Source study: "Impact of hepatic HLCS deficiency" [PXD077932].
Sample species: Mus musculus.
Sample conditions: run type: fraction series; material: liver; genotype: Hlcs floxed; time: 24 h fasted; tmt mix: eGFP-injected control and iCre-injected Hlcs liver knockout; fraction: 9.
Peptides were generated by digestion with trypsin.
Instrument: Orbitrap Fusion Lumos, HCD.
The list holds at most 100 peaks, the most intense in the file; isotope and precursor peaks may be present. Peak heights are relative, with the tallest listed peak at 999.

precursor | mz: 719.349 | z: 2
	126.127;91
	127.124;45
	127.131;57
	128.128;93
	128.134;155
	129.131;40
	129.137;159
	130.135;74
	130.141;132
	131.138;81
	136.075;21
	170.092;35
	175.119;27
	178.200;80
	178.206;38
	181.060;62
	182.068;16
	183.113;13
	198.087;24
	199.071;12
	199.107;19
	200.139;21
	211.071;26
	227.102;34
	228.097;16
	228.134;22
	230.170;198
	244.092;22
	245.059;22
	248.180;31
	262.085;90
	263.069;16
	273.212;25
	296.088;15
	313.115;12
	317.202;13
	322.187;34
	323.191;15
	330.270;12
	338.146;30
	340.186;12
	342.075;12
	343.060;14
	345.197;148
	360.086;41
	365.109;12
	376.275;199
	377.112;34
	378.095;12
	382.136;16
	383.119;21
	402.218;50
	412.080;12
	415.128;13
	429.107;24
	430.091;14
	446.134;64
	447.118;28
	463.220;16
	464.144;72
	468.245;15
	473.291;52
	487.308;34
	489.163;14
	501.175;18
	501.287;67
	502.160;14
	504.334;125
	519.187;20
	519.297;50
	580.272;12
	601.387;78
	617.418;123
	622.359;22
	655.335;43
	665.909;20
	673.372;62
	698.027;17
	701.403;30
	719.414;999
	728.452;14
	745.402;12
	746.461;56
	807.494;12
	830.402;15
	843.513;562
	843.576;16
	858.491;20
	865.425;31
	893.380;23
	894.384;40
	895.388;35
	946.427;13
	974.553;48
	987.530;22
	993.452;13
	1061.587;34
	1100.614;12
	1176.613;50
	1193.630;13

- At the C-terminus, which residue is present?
  Lysine, K.

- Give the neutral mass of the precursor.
  Neutral mass: 1436.683 Da; formula: (m/z − 1.00728) × 2.

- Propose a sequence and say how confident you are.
  NM[Oxidation]DSMPELQK[TMT6plex] - 99%

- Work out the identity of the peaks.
  126.127 -> reporter ion, 127.124 -> reporter ion, 127.131 -> reporter ion, 128.128 -> reporter ion, 128.134 -> reporter ion, 129.131 -> reporter ion, 129.137 -> reporter ion, 130.135 -> reporter ion, 130.141 -> reporter ion, 131.138 -> reporter ion, 198.087 -> b2-CH4SO, 199.107 -> internal PE-CO, 227.102 -> internal PE, 230.170 -> whole tag, 245.059 -> b2-NH3, 262.085 -> b2, 263.069 -> internal M[Oxidation]D, 313.115 -> b3-CH4SO, 340.186 -> internal PEL, 360.086 -> b3-NH3, 376.275 -> y1, 377.112 -> b3, 446.134 -> b4-H2O, 447.118 -> b4-NH3, 464.144 -> b4, 468.245 -> internal PELQ, 487.308 -> y2-NH3, 504.334 -> y2, 617.418 -> y3, 728.452 -> y4-H2O, 746.461 -> y4, 843.513 -> y5, 974.553 -> y6, 1061.587 -> y7, 1176.613 -> y8

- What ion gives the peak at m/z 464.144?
  Identity of m/z 464.144: b4 - the first 4 residues (NMDS), charge 1+.